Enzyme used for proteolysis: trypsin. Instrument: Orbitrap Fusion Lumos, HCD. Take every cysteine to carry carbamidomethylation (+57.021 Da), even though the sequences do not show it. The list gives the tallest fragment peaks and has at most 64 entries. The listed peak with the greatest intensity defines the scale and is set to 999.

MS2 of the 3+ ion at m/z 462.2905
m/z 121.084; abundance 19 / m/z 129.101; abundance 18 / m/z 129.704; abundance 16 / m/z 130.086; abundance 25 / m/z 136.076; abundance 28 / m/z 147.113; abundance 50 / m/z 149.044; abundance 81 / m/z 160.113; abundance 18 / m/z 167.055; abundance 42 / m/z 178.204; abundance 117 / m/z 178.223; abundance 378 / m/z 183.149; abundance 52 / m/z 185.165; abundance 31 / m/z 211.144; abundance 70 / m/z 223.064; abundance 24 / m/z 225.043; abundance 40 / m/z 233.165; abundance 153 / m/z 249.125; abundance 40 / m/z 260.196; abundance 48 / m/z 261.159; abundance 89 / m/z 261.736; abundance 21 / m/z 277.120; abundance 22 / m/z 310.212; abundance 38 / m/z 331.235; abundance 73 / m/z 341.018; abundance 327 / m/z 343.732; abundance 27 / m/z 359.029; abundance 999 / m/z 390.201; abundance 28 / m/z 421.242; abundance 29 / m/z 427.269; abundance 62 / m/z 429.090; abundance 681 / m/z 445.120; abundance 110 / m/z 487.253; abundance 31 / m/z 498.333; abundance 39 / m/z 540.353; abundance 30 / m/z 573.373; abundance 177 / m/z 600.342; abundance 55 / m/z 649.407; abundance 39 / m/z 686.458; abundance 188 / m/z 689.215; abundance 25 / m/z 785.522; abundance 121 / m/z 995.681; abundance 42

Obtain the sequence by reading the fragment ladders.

The precursor sits at m/z 462.2905 with charge 3+, so the neutral mass is 1383.850 Da.

With water plus a proton (19.018) as the starting point, the y ladder from the C-terminus reads:
y1 147.113: +128.095 = K
y2 260.196: +113.083 = L/I
y3 331.235: +71.039 = A
y? 573.373: +242.138 = a gap that may be E + L/I, or K + N (this step gives no order)
y? 686.458: +113.085 = L/I
y? 785.522: +99.064 = V
Delta mass, final y ion to intact peptide (MH+): 599.33 = a stretch of undetermined residues

With a proton (1.007) as the starting point, the b ladder from the N-terminus reads:
b2 261.159: +260.152 = a gap that may be F + L/I (this step gives no order)
b3 390.201: +129.042 = E
b4 487.253: +97.052 = P
b5 600.342: +113.089 = L/I

The steps fix <260.152>EPLVL<242.138>ALK, where a mass stands for residues that they leave open. L stands for leucine or isoleucine, which have the same mass.

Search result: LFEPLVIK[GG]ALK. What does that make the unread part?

LF accounts for the 260.152 gap (calc. 260.152).
K[GG] accounts for the 242.138 gap (calc. 242.138).
Peptide mass: 1383.849 Da (calculated).

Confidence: firm
Identified fragments: 147.113 -> y1 +K, 260.196 -> y2 +L, 331.235 -> y3 +A, 573.373 -> y4 +K[GG], 686.458 -> y5 +I, 343.732 -> y5++, 785.522 -> y6 +V, 498.333 -> y8++ +PL, 261.159 -> b2 +LF, 390.201 -> b3 +E, 487.253 -> b4 +P, 600.342 -> b5 +L, 129.101 -> y1-H2O, 130.086 -> y1-NH3, 233.165 -> a2, 310.212 -> internal PLV, 427.269 -> internal IK[GG]A, 540.353 -> internal IK[GG]AL